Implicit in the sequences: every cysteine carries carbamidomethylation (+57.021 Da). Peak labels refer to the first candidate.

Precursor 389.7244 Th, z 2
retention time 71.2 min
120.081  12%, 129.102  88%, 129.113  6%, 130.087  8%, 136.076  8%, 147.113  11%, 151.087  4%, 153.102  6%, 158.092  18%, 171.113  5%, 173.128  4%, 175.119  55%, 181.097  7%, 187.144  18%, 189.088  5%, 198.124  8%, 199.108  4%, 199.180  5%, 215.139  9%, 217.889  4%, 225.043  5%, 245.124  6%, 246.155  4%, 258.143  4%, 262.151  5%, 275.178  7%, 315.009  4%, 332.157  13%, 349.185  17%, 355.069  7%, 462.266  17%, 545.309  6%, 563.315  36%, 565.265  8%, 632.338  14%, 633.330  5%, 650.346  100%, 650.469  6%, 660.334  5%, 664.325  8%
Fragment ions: y1 = 175.12 | y2 = 262.15 | y3 = 349.19 | y4 = 462.27 | y5 = 563.32 | y6 = 650.35 | y1-NH3 = 158.09 | y2-NH3 = 245.12 | y3-NH3 = 332.16 | y5-H2O = 545.31 | y6-H2O = 632.34 | b2-H2O = 198.12 | b2-NH3 = 199.11 | internal TI-CO = 187.14 | internal ST = 189.09 | internal TI = 215.14 | R immonium = 129.11
Call: KSTISSR, 0.99
Chemical formula: C31H59N11O12
Calculated monoisotopic mass: 777.4345 Da
Precursor mass error: -0.3 ppm
Explained intensity: 60%
Bond coverage: 6 of 6
Source protein: Histone H2B (htb1, Q4WWC5)
Position in protein: 100-106

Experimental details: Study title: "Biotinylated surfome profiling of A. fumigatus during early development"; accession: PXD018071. The biological material was derived from Aspergillus fumigatus CEA10. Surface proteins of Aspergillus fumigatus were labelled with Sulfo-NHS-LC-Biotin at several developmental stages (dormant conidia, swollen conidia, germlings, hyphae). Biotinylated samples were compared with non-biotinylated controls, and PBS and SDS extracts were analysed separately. Recorded for this sample: strain: CEA10; extract: SDS buffer extract. Proteins were subjected to digestion with trypsin. Analysis was carried out on Q Exactive HF.